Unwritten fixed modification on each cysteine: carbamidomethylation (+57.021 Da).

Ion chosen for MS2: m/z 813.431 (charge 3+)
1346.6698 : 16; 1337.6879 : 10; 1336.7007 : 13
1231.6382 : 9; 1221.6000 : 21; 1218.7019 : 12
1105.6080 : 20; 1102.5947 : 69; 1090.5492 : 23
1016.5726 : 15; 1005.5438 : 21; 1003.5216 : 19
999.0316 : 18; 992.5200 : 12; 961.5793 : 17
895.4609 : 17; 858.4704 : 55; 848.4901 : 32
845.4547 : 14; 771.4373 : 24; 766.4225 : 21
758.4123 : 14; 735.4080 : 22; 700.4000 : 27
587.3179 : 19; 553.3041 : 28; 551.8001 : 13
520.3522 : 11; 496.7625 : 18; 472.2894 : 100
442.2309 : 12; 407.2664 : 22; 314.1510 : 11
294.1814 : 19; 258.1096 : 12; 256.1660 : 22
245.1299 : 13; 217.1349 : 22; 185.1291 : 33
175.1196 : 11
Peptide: ALAADPPVILMDEPFSALDPISR (90%)
Mods: none; Molecular formula: C110H176N26O34S; Explained intensity: 70%; Bonds covered: 16 of 22; Order taken from the database: A1-L2, A4-D5, P6-V8, P20-S22
Peak labels:
| m/z | ion |
|---|---|
| 175.1196 | y1 +R |
| 472.2894 | y4 +PIS |
| 587.3179 | y5 +D |
| 700.4000 | y6 +L |
| 771.4373 | y7 +A |
| 858.4704 | y8 +S |
| 1005.5438 | y9 +F |
| 1102.5947 | y10 +P |
| 551.8001 | y10++ |
| 1231.6382 | y11 +E |
| 1346.6698 | y12 +D |
| 999.0316 | y18++ |
| 185.1291 | b2 +AL |
| 256.1660 | b3 +A |
| 442.2309 | b5 +AD |
| 735.4080 | b8 +PPV |
| 848.4901 | b9 +I |
| 961.5793 | b10 +L |
| 217.1349 | internal-PF-CO |
| 245.1299 | internal-PF |
| 258.1096 | internal-AAD |
| 294.1814 | internal-PPV |
| 407.2664 | internal-PPVI |
| 520.3522 | internal-PPVIL |
Likely interfering peptide: KLAHEINADLIMSGTSGLNAVER/3 at m/z 813.76, with y8 845.4547, b9 992.5200, y10 1003.5216, y11 1090.5492, b10 1105.6080, y12 1221.6000

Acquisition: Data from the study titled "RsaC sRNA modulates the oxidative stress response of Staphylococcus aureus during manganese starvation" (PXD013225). Sample: Staphylococcus aureus. Conditions of this sample: material: cytoplasmic proteins; method: label-free nanoLC-MS/MS. Peptides were generated by digestion with trypsin.